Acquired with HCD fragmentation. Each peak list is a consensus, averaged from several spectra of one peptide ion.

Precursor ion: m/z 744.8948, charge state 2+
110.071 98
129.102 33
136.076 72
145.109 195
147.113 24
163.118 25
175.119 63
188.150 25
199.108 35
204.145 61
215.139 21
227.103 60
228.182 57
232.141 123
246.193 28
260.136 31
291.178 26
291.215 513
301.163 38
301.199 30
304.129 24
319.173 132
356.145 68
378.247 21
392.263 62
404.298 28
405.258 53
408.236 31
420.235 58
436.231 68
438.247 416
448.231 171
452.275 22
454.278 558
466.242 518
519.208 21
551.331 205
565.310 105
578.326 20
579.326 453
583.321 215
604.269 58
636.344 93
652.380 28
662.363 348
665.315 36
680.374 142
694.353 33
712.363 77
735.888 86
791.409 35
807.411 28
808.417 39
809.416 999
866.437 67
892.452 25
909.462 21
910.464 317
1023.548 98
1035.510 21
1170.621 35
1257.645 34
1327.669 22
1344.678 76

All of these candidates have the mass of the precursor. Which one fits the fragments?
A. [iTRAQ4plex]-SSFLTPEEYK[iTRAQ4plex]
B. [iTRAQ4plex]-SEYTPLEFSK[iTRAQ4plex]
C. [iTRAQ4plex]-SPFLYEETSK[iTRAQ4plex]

A, sequence [iTRAQ4plex]-SSFLTPEEYK[iTRAQ4plex]. Matched ions (b and y): 15 for A, 4 for B and 4 for C.

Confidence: 0.99
Matched peaks:
136.076: Y immonium
145.109: cleaved tag
199.108: internal-TP
204.145: a1
215.139: internal-LT
227.103: internal-PE
232.141: b1
291.178: a2
291.215: y1
301.163: b2-H2O
319.173: b2
356.145: internal-PEE
438.247: a3
448.231: b3-H2O
454.278: y2
466.242: b3
519.208: internal-PEEY
551.331: a4
565.310: y3-H2O
579.326: b4
583.321: y3
652.380: a5
662.363: b5-H2O
680.374: b5
694.353: y4-H2O
712.363: y4
735.888: prec-H2O^2+
791.409: y5-H2O
809.416: y5
892.452: y6-H2O
910.464: y6
1023.548: y7
1035.510: b8
1170.621: y8
1257.645: y9